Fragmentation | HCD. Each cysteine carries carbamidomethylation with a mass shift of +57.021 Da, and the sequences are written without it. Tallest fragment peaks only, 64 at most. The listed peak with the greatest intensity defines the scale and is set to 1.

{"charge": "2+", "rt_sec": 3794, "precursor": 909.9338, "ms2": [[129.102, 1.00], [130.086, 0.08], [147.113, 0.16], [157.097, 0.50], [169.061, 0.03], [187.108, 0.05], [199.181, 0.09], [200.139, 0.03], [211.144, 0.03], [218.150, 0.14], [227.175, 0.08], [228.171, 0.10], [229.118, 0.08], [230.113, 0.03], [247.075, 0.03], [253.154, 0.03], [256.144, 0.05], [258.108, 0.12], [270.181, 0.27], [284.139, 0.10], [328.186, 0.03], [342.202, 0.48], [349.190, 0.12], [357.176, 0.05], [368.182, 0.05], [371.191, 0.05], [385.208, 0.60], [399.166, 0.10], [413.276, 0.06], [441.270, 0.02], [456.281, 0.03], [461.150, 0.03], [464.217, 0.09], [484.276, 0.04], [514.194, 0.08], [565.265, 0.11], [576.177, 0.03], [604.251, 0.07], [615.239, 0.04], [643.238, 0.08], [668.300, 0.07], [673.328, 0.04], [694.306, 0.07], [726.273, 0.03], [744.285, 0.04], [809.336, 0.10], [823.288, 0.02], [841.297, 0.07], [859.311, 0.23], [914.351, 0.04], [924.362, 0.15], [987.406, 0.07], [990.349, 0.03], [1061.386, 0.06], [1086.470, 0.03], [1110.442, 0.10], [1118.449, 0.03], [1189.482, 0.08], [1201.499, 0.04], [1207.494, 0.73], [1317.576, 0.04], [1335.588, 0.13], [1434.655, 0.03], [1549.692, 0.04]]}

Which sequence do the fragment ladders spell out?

In neutral form, the 2+ precursor at m/z 909.9338 has a mass of 1817.853 Da.

Start at 19.018 (water plus a proton) and follow the y series from the C-terminus:
y1 147.113: +128.095 = K
y2 218.150: +71.037 = A
y3 349.190: +131.040 = M
y4 464.217: +115.027 = D
y5 565.265: +101.048 = T
y6 694.306: +129.041 = E
y7 809.336: +115.030 = D
y8 924.362: +115.026 = D
y9 1110.442: +186.080 = W
y10 1207.494: +97.052 = P
y11 1335.588: +128.094 = K
y12 1434.655: +99.067 = V
y13 1549.692: +115.037 = D
Mass difference, last y ion to MH+: 269.17 = perhaps L/I + R (order unknown)

b series (read from the N-terminus; start 1.007, a proton):
b? 157.097: +156.090 = perhaps R, or G + V (order unknown)
b? 270.181: +113.084 = L/I
b? 385.208: +115.027 = D
b? 484.276: +99.068 = V

Sequence with mass gaps: (156.090 Da)LDVKPWDDETDMAK. Read L as L or I.

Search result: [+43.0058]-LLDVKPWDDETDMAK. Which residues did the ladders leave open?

The gap of 156.090 is [+43.0058]-L, calculated 156.090.
Its calculated mass is 1817.851 Da, and the precursor gives 1817.853.

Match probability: 99%
Interpreted peaks:
129.10	a1
1207.49	y10
385.21	b3
157.10	b1
270.18	b2
147.11	y1
924.36	y8
218.15	y2
1335.59	y11
349.19	y3
565.27	y5
228.17	int. VK
399.17	int. PWD
809.34	y7
284.14	int. PW
1110.44	y9
464.22	y4
514.19	int. PWDD
643.24	int. PWDDE
1189.48	y10-H2O
130.09	y1-NH3
229.12	int. LD
694.31	y6
604.25	y10^2+
668.30	y11^2+
256.14	int. PW-CO
1549.69	y13
1317.58	y11-H2O
744.29	int. PWDDET
484.28	b4
328.19	int. LDV
456.28	a4
1434.66	y12
461.15	int. DDET
200.14	y2-H2O
247.08	int. DM